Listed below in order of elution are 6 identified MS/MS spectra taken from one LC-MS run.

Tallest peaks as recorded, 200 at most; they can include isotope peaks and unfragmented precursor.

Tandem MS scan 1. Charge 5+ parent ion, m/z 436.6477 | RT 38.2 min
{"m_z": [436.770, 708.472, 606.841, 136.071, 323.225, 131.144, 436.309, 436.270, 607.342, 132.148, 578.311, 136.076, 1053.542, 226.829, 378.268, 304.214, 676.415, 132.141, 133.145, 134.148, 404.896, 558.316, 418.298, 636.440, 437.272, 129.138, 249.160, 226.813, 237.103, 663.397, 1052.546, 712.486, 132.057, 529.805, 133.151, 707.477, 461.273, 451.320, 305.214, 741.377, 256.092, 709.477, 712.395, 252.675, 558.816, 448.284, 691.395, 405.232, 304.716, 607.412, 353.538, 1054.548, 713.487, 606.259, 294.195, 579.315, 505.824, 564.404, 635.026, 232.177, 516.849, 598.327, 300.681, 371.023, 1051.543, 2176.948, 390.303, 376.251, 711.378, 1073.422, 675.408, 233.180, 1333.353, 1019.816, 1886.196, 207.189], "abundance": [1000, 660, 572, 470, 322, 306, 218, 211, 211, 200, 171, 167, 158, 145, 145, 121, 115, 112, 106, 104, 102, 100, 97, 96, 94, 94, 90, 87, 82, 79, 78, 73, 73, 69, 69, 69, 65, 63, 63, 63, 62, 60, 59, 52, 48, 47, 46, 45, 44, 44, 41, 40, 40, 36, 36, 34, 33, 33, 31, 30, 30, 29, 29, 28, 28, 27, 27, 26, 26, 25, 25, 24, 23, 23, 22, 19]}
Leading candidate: (tmtpro)-IYGDTIPGHQADK(tmtpro)R - 90%
What each peak is: 129.138 reporter ion, 131.144 reporter ion, 132.141 reporter ion, 132.148 reporter ion, 133.145 reporter ion, 133.151 reporter ion, 134.148 reporter ion, 136.076 imm(Y), 304.214 y2^2, 304.716 y2^2 isotope, 305.214 intact tag, 353.538 y6^3, 390.303 a1, 404.896 y8^3, 405.232 y8^3 isotope, 418.298 b1, 461.273 y5^2, 529.805 y6^2, 558.316 y7^2, 558.816 y7^2 isotope, 598.327 y8-NH3^2, 606.259 internal-PGHQAD, 606.841 y8^2, 607.342 y8^2 isotope, 607.412 y2

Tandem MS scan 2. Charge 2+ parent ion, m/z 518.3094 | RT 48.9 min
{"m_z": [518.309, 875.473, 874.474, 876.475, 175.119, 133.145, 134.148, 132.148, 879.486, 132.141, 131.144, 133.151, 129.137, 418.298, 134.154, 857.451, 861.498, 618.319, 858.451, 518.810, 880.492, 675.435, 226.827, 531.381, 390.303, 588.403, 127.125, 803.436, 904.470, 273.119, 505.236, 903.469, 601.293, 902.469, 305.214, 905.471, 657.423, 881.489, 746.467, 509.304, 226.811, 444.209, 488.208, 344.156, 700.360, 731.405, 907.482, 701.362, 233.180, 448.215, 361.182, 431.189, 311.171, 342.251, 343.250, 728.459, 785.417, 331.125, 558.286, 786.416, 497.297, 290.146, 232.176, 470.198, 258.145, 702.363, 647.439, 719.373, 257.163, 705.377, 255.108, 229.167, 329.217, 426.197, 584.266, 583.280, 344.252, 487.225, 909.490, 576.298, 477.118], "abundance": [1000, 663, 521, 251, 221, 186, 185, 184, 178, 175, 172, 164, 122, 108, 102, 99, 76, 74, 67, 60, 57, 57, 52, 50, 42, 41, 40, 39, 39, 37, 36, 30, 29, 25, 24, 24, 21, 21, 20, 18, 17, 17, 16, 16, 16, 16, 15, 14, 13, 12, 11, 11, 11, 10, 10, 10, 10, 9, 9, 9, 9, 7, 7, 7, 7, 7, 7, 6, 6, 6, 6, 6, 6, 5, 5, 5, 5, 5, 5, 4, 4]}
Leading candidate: (tmtpro)-ILGSADR - 99%
What each peak is: 127.125 reporter ion, 129.137 reporter ion, 131.144 reporter ion, 132.141 reporter ion, 132.148 reporter ion, 133.145 reporter ion, 133.151 reporter ion, 134.148 reporter ion, 134.154 reporter ion, 175.119 y1, 258.145 internal-LGS, 273.119 y2-NH3, 290.146 y2, 305.214 intact tag, 331.125 internal-GSAD, 344.156 y3-NH3, 361.182 y3, 390.303 a1, 418.298 b1, 431.189 y4-NH3, 448.215 y4, 487.225 y5-H2O, 488.208 y5-NH3, 505.236 y5, 509.304 prec-H2O^2, 518.309 prec^2, 518.810 prec^2 isotope, 531.381 b2, 588.403 b3, 601.293 y6-NH3, 618.319 y6, 647.439 a4, 657.423 b4-H2O, 675.435 b4, 728.459 b5-H2O, 746.467 b5, 861.498 b6

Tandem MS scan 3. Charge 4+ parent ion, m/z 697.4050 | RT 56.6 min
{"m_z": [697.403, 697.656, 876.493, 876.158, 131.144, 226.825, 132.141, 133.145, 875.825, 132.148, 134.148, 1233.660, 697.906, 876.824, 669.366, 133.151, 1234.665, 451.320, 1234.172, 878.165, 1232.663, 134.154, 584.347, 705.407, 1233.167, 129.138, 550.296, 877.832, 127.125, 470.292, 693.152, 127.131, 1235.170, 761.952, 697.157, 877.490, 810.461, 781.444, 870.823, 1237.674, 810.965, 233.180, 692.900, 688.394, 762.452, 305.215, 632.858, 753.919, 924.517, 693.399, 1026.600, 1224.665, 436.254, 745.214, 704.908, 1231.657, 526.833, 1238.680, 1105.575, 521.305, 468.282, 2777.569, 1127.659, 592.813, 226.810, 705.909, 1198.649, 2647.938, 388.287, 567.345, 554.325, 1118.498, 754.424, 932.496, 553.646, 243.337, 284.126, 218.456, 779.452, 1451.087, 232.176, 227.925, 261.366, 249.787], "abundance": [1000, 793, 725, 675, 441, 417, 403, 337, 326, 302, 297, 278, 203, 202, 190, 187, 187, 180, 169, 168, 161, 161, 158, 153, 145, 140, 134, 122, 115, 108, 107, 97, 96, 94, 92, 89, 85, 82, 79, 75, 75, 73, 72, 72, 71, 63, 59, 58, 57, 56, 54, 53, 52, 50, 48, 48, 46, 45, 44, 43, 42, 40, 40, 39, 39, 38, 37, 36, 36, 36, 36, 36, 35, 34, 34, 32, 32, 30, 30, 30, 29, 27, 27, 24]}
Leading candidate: (tmtpro)-SK(tmtpro)DIDIELHTAGQYK(tmtpro)R - 99%
What each peak is: 127.125 reporter ion, 127.131 reporter ion, 129.138 reporter ion, 131.144 reporter ion, 132.141 reporter ion, 132.148 reporter ion, 133.145 reporter ion, 133.151 reporter ion, 134.148 reporter ion, 134.154 reporter ion, 305.215 intact tag, 470.292 b3^2, 526.833 b4^2, 584.347 b5^2, 632.858 y8^2, 692.900 prec-H2O^4, 693.152 prec-NH3^4, 693.399 prec-NH3^4 isotope, 697.403 prec^4, 697.656 prec^4 isotope, 697.906 prec^4 2nd isotope, 705.407 b7^2, 705.909 b7^2 isotope, 753.919 y10^2, 754.424 y10^2 isotope, 761.952 b8^2, 762.452 b8^2 isotope, 810.461 y11^2, 810.965 y11^2 isotope, 924.517 y13^2, 1026.600 y6, 1127.659 y7

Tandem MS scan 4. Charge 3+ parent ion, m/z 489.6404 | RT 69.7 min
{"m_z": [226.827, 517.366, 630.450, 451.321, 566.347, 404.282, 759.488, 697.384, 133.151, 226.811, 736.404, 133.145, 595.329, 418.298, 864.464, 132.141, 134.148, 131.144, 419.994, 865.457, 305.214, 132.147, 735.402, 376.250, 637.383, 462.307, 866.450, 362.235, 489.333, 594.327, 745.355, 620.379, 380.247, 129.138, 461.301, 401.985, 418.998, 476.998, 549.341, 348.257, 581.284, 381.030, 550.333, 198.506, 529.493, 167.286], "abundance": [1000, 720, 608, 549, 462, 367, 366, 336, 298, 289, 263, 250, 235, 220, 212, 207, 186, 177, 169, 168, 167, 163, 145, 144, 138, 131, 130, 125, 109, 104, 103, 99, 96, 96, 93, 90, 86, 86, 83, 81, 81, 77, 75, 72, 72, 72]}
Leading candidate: (tmtpro)-VLLEAADK(tmtpro) - 99%
What each peak is: 129.138 reporter ion, 131.144 reporter ion, 132.141 reporter ion, 132.147 reporter ion, 133.145 reporter ion, 133.151 reporter ion, 134.148 reporter ion, 305.214 intact tag, 404.282 b1, 451.321 y1, 517.366 b2, 566.347 y2, 630.450 b3, 637.383 y3, 759.488 b4

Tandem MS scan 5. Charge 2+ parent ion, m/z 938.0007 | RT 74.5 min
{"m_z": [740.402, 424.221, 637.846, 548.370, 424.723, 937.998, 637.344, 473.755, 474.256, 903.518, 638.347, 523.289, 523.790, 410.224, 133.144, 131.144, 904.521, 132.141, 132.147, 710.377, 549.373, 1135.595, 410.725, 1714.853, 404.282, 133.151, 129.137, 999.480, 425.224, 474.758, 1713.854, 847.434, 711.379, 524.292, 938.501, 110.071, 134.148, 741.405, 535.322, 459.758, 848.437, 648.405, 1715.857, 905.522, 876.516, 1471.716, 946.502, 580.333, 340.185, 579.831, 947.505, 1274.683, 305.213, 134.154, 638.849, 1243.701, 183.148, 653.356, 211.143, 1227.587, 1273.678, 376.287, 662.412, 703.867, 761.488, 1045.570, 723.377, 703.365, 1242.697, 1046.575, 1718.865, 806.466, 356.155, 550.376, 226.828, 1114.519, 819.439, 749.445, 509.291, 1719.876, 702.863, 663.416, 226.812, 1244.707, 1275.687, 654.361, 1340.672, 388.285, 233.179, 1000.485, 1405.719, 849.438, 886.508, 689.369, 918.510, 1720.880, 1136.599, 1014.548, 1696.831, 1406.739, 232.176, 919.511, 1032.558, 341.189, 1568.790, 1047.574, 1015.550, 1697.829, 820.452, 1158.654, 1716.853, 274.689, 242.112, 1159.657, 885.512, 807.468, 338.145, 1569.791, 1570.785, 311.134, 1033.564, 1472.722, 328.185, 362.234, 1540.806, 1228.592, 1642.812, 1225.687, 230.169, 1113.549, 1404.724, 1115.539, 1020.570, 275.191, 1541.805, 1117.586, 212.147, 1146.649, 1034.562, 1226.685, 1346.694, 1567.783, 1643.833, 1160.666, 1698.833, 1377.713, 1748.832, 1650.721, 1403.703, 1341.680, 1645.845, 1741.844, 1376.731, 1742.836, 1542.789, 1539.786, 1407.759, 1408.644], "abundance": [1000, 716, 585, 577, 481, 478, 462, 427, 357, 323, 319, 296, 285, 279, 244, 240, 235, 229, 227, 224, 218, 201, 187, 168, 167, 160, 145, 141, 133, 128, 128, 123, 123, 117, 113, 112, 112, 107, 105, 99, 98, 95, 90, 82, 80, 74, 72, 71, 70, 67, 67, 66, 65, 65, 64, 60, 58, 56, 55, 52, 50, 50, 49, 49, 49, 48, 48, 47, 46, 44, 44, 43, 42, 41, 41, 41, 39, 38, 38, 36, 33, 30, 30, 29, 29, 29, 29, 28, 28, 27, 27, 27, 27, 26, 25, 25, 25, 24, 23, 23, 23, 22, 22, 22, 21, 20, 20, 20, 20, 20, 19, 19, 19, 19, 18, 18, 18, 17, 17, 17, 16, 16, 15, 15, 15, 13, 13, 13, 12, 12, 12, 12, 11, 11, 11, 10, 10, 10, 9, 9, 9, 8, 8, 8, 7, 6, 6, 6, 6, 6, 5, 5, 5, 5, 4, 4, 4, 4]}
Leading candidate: (tmtpro)-VMILDSGDPNGPLSR - 99%
What each peak is: 129.137 reporter ion, 131.144 reporter ion, 132.141 reporter ion, 132.147 reporter ion, 133.144 reporter ion, 133.151 reporter ion, 134.148 reporter ion, 134.154 reporter ion, 305.213 intact tag, 376.287 a1, 404.282 b1, 535.322 b2, 648.405 b3, 723.377 y7-NH3, 740.402 y7, 741.405 y7 isotope, 761.488 b4, 876.516 b5, 937.998 prec^2, 938.501 prec^2 isotope, 999.480 y10, 1000.485 y10 isotope, 1020.570 b7, 1114.519 y11, 1117.586 b8-H2O, 1135.595 b8, 1136.599 b8 isotope, 1227.587 y12, 1228.592 y12 isotope, 1340.672 y13, 1341.680 y13 isotope, 1346.694 b10, 1403.703 b11, 1471.716 y14, 1472.722 y14 isotope
Likely interfering peptide: (tmtpro)-GQYGHVVIDMYPLEPGSNPK(tmtpro), charge 3, m/z 937.17; its peaks: 548.370 y2, 653.356 b3, 662.412 y3, 710.377 b4, 749.445 y4, 806.466 y5, 847.434 b5, 903.518 y6, 946.502 b6, 1032.558 y7, 1045.570 b7, 1158.654 b8, 1242.697 y9, 1273.678 b9, 1404.724 b10, 1567.783 b11

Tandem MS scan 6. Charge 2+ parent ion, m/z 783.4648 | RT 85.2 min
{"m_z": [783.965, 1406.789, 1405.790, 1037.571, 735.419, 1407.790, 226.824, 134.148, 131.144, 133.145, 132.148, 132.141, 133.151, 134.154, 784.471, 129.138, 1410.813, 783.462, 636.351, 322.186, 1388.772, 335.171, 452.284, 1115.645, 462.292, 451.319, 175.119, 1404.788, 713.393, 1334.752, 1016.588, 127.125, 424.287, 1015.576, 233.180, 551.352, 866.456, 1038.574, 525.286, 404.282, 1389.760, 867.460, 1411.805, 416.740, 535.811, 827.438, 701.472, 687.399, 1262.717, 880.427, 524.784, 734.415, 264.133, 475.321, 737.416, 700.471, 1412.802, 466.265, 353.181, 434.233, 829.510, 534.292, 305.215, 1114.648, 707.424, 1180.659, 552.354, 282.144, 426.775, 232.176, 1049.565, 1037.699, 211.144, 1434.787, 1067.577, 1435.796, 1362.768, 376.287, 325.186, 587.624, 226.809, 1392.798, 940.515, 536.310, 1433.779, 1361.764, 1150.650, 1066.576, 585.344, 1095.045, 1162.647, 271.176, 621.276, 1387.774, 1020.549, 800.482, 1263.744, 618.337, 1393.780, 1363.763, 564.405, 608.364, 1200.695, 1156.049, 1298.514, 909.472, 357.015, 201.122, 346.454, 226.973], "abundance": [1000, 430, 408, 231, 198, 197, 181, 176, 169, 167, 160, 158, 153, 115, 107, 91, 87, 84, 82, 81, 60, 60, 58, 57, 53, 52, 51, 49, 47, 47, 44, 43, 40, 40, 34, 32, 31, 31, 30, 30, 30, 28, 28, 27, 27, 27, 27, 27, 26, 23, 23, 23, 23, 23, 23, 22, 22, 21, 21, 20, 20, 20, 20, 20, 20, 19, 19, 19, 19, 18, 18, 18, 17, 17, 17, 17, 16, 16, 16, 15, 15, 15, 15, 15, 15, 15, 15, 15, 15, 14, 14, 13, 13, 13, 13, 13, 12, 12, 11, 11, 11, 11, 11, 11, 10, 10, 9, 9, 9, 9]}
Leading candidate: (tmtpro)-FVGEEVTLVLR - 90%
What each peak is: 127.125 reporter ion, 129.138 reporter ion, 131.144 reporter ion, 132.141 reporter ion, 132.148 reporter ion, 133.145 reporter ion, 133.151 reporter ion, 134.148 reporter ion, 134.154 reporter ion, 175.119 y1, 271.176 y2-NH3, 305.215 intact tag, 424.287 a1, 452.284 b1, 551.352 b2, 552.354 b2 isotope, 608.364 b3, 700.471 y6, 737.416 b4, 783.462 prec^2, 829.510 y7, 866.456 b5, 867.460 b5 isotope, 1015.576 y9, 1016.588 y9 isotope, 1038.574 a7, 1066.576 b7, 1067.577 b7 isotope, 1114.648 y10

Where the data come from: Cleavage enzyme: trypsin. Data were collected on Orbitrap Fusion Lumos.